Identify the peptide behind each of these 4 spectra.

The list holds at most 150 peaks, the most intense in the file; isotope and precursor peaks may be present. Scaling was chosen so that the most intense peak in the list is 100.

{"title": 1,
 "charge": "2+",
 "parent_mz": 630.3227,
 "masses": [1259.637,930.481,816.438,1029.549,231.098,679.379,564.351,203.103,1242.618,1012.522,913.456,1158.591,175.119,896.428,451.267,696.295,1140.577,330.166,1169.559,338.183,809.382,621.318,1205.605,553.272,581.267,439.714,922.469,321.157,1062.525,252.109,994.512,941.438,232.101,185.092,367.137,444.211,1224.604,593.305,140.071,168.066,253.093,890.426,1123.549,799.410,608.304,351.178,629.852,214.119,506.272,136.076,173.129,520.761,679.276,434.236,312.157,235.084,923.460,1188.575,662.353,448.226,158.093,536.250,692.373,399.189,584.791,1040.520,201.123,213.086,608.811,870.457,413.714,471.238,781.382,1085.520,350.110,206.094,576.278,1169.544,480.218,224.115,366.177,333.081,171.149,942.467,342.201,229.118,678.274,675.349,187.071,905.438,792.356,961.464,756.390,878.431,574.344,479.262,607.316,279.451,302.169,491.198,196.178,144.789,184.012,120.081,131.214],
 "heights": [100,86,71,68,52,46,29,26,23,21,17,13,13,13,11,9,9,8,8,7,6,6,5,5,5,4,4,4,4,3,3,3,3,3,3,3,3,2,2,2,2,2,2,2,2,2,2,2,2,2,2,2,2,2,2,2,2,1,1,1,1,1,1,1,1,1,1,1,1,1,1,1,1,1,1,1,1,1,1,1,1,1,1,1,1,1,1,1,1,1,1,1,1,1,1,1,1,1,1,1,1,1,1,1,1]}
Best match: TEVNHDILYR (confidence 99%)
Cleavages seen: 9 of 9
Peak identities:
- prec, 1259.637
- y(7), 930.481
- y(6), 816.438
- y(8), 1029.549
- b(2), 231.098
- y(5), 679.379
- y(4), 564.351
- a(2), 203.103
- y(8)-17, 1012.522
- y(7)-17, 913.456
- y(9), 1158.591
- y(1), 175.119
- y(3), 451.267
- b(6), 696.295
- y(9)-18, 1140.577
- b(3), 330.166
- y(2), 338.183
- b(7), 809.382
- prec-18^2, 621.318
- a(5), 553.272
- b(5), 581.267
- b(8), 922.469
- y(2)-17, 321.157
- int(NH), 252.109
- b(2)+i, 232.101
- int(NHD), 367.137
- b(4), 444.211
- int(HD), 253.093
- y(6)-17, 799.410
- int(VNH), 351.178
- int(VN), 214.119
- y(8)-18^2, 506.272
- imm(Y), 136.076
- b(6)-17, 679.276
- y(3)-17, 434.236
- b(3)-18, 312.157
- y(5)-17, 662.353
- y(1)-17, 158.093
- int(EV-28), 201.123
- b(2)-18, 213.086
- a(7), 781.382
- b(9), 1085.520
- int(EVNH), 480.218
- int(NH-28), 224.115
- int(HDI), 366.177
- int(DIL), 342.201
- int(EV), 229.118
- b(8)-17, 905.438
- b(7)-17, 792.356
- int(HDIL), 479.262
- a(3), 302.169

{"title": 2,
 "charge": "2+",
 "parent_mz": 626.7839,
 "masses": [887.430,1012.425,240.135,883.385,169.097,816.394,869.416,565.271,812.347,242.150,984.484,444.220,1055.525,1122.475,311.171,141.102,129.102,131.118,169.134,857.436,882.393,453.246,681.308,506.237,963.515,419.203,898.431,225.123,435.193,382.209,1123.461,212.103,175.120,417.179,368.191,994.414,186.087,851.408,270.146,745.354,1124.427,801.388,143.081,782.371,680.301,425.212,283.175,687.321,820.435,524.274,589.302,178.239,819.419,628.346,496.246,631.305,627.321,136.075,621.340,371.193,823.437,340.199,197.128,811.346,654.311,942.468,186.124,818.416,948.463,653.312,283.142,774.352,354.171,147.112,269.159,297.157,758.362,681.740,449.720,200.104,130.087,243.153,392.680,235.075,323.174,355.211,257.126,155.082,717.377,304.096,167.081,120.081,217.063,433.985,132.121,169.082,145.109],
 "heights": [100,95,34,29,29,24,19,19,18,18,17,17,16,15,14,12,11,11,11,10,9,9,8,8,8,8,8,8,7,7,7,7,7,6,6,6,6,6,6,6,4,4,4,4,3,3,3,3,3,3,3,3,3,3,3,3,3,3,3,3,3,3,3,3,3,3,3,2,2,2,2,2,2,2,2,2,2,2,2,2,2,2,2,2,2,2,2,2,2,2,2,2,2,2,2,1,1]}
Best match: LQEAMDFNER (confidence 90%)
Cleavages seen: 6 of 9
Peak identities:
- y(4), 565.271
- b(2), 242.150
- b(2)-17, 225.123
- y(1), 175.120
- y(5), 680.301
- b(3), 371.193
- y(6), 811.346
- b(2)+i, 243.153
- imm(F), 120.081

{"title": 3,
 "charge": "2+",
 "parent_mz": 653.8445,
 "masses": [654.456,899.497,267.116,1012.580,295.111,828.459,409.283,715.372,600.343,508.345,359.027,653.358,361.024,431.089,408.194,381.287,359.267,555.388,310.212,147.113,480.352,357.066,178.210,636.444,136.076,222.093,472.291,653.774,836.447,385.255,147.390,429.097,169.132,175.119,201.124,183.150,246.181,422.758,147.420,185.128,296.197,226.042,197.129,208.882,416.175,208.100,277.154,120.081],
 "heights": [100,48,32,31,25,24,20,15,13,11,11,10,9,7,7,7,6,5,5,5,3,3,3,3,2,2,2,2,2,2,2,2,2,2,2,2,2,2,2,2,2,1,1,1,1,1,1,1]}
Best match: MYIALDQSPLR (confidence 99%)
Cleavages seen: 8 of 10
Peak identities:
- y(8), 899.497
- a(2), 267.116
- y(9), 1012.580
- b(2), 295.111
- y(7), 828.459
- y(6), 715.372
- y(5), 600.343
- b(3), 408.194
- imm(Y), 136.076
- y(4), 472.291
- y(3), 385.255
- y(1), 175.119
- int(IA), 185.128
- int(YI), 277.154

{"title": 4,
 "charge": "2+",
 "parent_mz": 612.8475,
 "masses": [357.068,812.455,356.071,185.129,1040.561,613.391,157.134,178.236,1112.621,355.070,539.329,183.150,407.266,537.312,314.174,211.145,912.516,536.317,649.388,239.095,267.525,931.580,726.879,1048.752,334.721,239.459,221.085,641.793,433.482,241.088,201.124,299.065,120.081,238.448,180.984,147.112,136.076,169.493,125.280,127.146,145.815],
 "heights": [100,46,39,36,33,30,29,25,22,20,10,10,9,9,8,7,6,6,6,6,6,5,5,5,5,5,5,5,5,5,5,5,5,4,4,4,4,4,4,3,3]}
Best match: LAEVYLEFIK (confidence 99%)
Cleavages seen: 7 of 9
Peak identities:
- y(6), 812.455
- b(2), 185.129
- y(8), 1040.561
- a(2), 157.134
- y(3), 407.266
- b(3), 314.174
- y(4), 536.317
- y(5), 649.388
- imm(F), 120.081
- y(1), 147.112
- imm(Y), 136.076

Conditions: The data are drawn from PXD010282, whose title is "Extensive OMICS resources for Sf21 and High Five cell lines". Species listed for the study: Spodoptera frugiperda and Trichoplusia ni. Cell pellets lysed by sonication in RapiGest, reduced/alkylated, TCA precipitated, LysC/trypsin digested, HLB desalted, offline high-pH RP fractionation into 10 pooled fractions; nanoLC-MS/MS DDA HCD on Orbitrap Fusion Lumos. Peptides were generated by digestion with trypsin. Fragment m/z values are singly charged equivalents where a charge could be assigned, and as recorded otherwise.